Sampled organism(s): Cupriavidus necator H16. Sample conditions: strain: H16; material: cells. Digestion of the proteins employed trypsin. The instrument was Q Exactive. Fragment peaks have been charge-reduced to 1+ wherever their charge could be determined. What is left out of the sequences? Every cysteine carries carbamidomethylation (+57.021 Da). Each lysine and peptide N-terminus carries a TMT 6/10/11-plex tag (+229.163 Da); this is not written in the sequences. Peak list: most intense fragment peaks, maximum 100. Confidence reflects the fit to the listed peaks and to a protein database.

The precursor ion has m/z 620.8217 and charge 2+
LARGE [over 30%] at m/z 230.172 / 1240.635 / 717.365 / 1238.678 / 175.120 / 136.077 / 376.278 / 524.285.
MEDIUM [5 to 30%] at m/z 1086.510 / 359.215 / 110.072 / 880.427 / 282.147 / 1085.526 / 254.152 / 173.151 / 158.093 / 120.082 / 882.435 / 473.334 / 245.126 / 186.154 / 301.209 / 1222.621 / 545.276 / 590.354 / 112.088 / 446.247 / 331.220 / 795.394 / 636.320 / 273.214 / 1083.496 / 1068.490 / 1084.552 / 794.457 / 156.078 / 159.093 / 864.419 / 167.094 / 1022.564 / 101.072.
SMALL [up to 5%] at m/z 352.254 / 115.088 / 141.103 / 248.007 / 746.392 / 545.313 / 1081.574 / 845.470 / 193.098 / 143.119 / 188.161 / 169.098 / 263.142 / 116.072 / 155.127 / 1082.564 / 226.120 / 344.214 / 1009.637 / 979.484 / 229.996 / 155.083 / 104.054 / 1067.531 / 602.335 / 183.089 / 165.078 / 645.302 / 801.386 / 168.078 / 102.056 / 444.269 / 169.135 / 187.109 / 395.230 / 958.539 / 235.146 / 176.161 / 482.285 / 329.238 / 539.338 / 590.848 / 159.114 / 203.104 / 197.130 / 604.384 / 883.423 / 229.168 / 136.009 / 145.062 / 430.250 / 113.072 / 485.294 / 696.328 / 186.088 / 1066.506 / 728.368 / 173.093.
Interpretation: ESVGDYVSR, probability 99%
Mods: only the fixed ones
Elemental formula: C50[13C]4H86N13[15N]O19
Calculated mass: 1239.6298 Da
Intensity explained: 49%
Measured neutral mass: 1239.629 Da
Termini: one end was not made by the enzyme
Order taken from the database: none
Ion assignments: 175.120 is y1; 524.285 is y4; 696.328 is y6; 795.394 is y7; 882.435 is y8; 359.215 is b1; 446.247 is b2; 545.313 is b3; 602.335 is b4; 717.365 is b5; 880.427 is b6; 979.484 is b7; 158.093 is y1-NH3; 245.126 is y2-NH3; 864.419 is y8-H2O; 331.220 is a1; 1240.635 is prec; 102.056 is imm E; 112.088 is imm R-NH3; 136.077 is imm Y; 230.172 is intact tag